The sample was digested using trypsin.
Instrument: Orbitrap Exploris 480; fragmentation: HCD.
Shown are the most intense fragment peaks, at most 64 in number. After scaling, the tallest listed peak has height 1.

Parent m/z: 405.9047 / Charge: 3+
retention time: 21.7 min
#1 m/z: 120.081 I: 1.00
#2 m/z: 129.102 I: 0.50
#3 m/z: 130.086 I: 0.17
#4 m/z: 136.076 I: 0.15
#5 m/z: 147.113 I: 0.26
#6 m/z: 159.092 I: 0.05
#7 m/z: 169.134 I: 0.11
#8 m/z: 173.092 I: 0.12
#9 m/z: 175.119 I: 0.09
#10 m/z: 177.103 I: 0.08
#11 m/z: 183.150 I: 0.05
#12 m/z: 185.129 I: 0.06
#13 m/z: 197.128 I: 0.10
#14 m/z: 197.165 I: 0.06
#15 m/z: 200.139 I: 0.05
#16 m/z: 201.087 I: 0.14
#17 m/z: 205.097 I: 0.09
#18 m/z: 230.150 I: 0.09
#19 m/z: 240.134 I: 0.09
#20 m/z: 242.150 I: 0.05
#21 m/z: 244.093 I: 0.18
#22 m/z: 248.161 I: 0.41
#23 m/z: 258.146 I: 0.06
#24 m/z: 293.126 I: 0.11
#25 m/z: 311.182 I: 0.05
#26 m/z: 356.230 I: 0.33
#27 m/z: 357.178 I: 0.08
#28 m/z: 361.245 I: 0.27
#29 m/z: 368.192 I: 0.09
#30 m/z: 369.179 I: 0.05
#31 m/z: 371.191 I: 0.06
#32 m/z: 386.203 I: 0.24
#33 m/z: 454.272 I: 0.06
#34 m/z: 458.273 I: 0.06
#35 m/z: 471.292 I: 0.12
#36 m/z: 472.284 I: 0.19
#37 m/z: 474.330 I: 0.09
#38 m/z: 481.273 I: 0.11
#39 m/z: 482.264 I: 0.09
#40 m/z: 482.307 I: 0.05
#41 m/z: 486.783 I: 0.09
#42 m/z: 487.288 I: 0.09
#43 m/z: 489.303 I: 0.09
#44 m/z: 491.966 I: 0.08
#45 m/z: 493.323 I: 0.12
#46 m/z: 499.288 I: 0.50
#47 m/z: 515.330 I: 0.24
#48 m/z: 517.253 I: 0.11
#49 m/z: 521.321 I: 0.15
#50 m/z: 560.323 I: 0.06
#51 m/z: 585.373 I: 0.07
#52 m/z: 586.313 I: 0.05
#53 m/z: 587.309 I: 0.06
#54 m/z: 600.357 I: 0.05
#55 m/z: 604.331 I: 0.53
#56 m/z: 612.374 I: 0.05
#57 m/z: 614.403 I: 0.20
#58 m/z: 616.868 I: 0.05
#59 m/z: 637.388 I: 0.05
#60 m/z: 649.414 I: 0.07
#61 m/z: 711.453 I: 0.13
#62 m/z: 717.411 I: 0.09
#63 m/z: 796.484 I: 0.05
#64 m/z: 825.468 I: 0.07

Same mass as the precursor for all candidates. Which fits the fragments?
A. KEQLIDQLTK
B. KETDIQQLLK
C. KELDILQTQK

It's A: KEQLIDQLTK.

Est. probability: 99%
Fragment matches: 129.10 is y1-H2O | 130.09 is y1-NH3 | 147.11 is y1 | 230.15 is a2 | 240.13 is b2-H2O | 248.16 is y2 | 258.15 is b2 | 357.18 is int IDQ | 361.25 is y3 | 368.19 is b3-H2O | 369.18 is b3-NH3 | 371.19 is int EQL | 386.20 is b3 | 471.29 is y4-H2O | 481.27 is b4-H2O | 482.26 is b4-NH3 | 489.30 is y4 | 499.29 is b4 | 587.31 is y5-NH3 | 604.33 is y5 | 612.37 is b5 | 717.41 is y6